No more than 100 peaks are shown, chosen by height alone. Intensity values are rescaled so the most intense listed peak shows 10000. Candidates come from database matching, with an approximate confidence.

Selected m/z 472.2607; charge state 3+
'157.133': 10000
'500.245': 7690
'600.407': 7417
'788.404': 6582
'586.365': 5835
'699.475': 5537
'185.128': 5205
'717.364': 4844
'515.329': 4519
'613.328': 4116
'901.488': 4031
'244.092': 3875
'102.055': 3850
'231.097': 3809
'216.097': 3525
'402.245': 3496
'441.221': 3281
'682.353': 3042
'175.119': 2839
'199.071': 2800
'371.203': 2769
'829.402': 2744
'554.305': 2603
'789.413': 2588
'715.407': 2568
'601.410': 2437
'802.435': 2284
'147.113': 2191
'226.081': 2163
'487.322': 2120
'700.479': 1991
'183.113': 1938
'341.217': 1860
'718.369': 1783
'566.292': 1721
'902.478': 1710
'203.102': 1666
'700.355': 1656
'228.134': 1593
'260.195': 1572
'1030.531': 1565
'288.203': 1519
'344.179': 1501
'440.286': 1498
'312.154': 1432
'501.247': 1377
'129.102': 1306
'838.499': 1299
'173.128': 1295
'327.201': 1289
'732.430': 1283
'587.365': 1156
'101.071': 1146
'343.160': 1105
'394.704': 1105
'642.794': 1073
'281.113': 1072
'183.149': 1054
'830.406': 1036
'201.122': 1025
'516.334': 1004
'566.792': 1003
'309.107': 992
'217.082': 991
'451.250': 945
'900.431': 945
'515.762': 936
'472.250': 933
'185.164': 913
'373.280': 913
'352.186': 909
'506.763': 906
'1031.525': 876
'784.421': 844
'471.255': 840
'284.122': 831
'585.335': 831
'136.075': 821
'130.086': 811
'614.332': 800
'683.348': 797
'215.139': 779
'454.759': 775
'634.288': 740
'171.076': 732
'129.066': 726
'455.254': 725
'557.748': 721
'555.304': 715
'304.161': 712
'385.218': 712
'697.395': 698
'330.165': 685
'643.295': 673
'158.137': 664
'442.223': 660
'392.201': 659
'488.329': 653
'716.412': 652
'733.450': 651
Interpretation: ALVTELAYLHER, 99%
Modifications: none; Formula: C64H103N17O19; Theoretical neutral mass: 1413.7616 Da; Share of listed intensity explained: 32%; Bond coverage: 10 of 11; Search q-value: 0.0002; Source protein: Adenylosuccinate synthetase (purA, A0ABM5M3I2); Residues: 78-89; Residues whose order the peaks leave open: A1-L2
What each peak is:
157.133: a2
788.404: y6
185.128: b2
717.364: y5
901.488: y7
102.055: imm. E
441.221: y3
175.119: y1
554.305: y4
789.413: y6 isotope
718.369: y5 isotope
566.292: y9^2
1030.531: y8
344.179: int(TEL)
312.154: int(VTE-18)
394.704: y6^2
566.792: y9^2 isotope
451.250: y7^2
506.763: y8-18^2
1031.525: y8 isotope
136.075: imm. Y
555.304: y4 isotope
304.161: y2
330.165: int(VTE)
158.137: a2 isotope
442.223: y3 isotope
Likely co-fragmented peptide: RVDELSEALNLR (3+, m/z 472.26): y2 288.203, b3 371.203, y3 402.245, b4 500.245, y4 515.329, y5 586.365, b5 613.328, y6 715.407, b7 829.402

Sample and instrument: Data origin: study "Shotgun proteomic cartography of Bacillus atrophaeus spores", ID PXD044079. The sample was prepared from Bacillus atrophaeus ATCC 9372. Recorded for this sample: strain: ATCC 9372; material: spores; extract: SDS-PAGE single band, trypsin digest. Cleaved with trypsin. The mass spectrometer used for acquisition was Q Exactive HF.